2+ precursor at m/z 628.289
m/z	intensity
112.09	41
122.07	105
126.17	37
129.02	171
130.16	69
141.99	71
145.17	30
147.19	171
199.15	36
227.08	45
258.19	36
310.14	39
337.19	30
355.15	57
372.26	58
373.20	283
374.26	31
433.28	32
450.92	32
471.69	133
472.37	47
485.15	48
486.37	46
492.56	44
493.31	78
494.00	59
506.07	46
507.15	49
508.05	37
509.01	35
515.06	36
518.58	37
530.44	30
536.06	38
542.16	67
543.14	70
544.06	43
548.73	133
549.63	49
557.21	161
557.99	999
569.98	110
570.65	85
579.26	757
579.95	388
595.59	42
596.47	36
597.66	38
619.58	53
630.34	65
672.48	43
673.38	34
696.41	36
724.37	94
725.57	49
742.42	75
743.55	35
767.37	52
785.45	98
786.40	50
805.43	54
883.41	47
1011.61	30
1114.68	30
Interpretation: DKAGVSDVQT(ph)R
Match probability: 0.95
Elemental formula: C47H83N16O22P; Monoisotopic mass: 1254.5605 Da; Explained intensity: 22%; Backbone bonds with an ion: 3 of 10; Precursor neutral mass: 1254.563 Da
Interpreted peaks: 785.45 (y6+); 570.65 (y10++); 372.26 (b4+); 258.19 (y2-H3PO4+); 767.37 (y6-H2O+); 355.15 (b4-NH3+); 883.41 (b9-NH3+); 471.69 (y8++ or b5+); 579.26 (parent-H3PO4++)

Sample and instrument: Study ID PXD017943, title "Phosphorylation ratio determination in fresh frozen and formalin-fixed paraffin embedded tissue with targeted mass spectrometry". This sample is of Homo sapiens origin. MS used: Orbitrap Fusion Lumos. The fragment scans are low resolution (about ±0.5 m/z).